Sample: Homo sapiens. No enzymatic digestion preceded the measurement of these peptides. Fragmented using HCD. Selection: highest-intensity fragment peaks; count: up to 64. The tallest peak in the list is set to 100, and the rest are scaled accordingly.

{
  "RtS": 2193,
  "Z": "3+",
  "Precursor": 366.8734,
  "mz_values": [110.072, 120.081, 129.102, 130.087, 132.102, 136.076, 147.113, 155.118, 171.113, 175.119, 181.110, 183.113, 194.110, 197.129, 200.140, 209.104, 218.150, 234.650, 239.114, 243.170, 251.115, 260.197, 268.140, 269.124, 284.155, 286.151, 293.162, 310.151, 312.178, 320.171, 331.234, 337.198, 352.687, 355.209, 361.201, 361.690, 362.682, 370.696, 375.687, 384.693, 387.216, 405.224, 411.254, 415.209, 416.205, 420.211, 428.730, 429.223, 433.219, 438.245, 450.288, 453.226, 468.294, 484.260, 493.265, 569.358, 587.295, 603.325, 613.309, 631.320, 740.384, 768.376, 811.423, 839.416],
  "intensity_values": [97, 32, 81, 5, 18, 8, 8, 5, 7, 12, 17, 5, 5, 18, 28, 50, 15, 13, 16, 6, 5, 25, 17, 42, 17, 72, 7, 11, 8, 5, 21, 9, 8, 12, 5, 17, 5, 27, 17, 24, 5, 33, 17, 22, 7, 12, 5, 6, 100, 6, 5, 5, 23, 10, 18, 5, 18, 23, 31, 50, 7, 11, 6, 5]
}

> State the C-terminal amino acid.
L/I (leucine or isoleucine).

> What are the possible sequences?
1) ERFPTHAKL | almost certain, 99%

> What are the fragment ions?
b3 = 433.219; Imm-H = 110.072; b2 = 286.151; int. HA = 209.104; b5 = 631.320; b2-NH3 = 269.124; a3 = 405.224; Imm-F = 120.081; b5-H2O = 613.309; int. AK = 200.140; y2 = 260.197; b6++ = 384.693; a5 = 603.325; y4 = 468.294; b3-H2O = 415.209; y3 = 331.234; y1 = 132.102; int. HA-CO = 181.110; b6-H2O++ = 375.687; b2-H2O = 268.140; int. TH = 239.114; y4++ = 234.650; b7++ = 420.211; int. THA = 310.151; b6 = 768.376; b8++ = 484.260; int. HAK = 337.198; a6 = 740.384; int. THAK = 438.245; a7 = 811.423; y2-NH3 = 243.170; precursor-NH3+++ = 361.201; b7 = 839.416

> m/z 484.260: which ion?
The identity of the m/z 484.260 peak is b8++: the first 8 residues (ERFPTHAK), charge 2+.

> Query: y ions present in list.
y1, y2, y3 and y4.

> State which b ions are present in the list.
b2, b3, b5, b6, b7 and b8.